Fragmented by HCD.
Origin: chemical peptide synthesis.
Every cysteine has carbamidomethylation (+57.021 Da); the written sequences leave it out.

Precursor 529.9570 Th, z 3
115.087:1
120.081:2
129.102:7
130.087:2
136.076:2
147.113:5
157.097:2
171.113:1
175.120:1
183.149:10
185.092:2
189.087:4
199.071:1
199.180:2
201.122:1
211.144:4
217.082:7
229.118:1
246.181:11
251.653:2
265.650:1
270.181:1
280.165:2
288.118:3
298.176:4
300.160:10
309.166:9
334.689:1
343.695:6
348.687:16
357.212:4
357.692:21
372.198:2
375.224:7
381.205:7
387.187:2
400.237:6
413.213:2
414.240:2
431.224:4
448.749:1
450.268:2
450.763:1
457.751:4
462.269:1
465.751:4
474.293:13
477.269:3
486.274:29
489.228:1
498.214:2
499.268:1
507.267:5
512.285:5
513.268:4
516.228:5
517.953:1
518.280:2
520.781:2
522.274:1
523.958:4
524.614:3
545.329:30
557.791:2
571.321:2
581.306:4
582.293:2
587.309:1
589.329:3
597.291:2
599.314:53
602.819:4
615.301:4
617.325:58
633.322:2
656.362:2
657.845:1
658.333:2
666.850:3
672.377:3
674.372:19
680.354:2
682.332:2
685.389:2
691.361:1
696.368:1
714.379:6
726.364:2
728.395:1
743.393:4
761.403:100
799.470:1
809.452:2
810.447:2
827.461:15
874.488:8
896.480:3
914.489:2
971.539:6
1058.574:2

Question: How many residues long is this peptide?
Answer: The peptide has 15 residues.

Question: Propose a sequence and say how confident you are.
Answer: KTNSVSPISEAVEVK
Probability correct: 99%
Competing matches: -

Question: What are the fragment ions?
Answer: 129.102 is y1-H2O; 130.087 is y1-NH3; 147.113 is y1; 157.097 is int. SP-CO; 171.113 is int. AV; 183.149 is int. PI-CO; 185.092 is int. SP; 189.087 is int. SE-CO; 199.071 is int. SE-H2O; 201.122 is int. IS; 211.144 is int. PI; 217.082 is int. SE; 229.118 is int. VE; 246.181 is y2; 265.650 is b5++; 280.165 is int. SPI-H2O; 288.118 is int. SEA; 298.176 is int. SPI; 300.160 is b6-H2O++; 309.166 is b6++; 348.687 is b7-H2O++; 357.212 is y3-H2O; 357.692 is b7++; 372.198 is y7-H2O++; 375.224 is y3; 381.205 is y7++; 387.187 is int. SEAV; 413.213 is b4-H2O; 431.224 is b4; 448.749 is b9-H2O++; 457.751 is b9++; 474.293 is y4; 477.269 is y9-H2O++; 486.274 is y9++; 512.285 is b5-H2O; 513.268 is b5-NH3; 520.781 is y10-H2O++; 522.274 is b10++; 523.958 is precursor-H2O+++; 545.329 is y5; 557.791 is b11++; 589.329 is a6; 599.314 is b6-H2O; 617.325 is b6; 656.362 is y6-H2O; 674.372 is y6; 696.368 is b7-H2O; 714.379 is b7; 743.393 is y7-H2O; 761.403 is y7; 799.470 is a8; 809.452 is b8-H2O; 827.461 is b8; 874.488 is y8; 896.480 is b9-H2O; 914.489 is b9; 971.539 is y9; 1058.574 is y10

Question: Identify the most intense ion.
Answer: m/z 761.403: y7, the last 7 residues (SEAVEVK), charge 1+.

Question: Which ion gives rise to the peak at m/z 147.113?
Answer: m/z 147.113 = y1; the last residue (K), charge 1+.

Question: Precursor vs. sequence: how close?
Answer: Calculated m/z 529.9578 implies an error of -1.5 ppm.

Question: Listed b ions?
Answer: b4, b5, b6, b7, b8, b9, b10 and b11.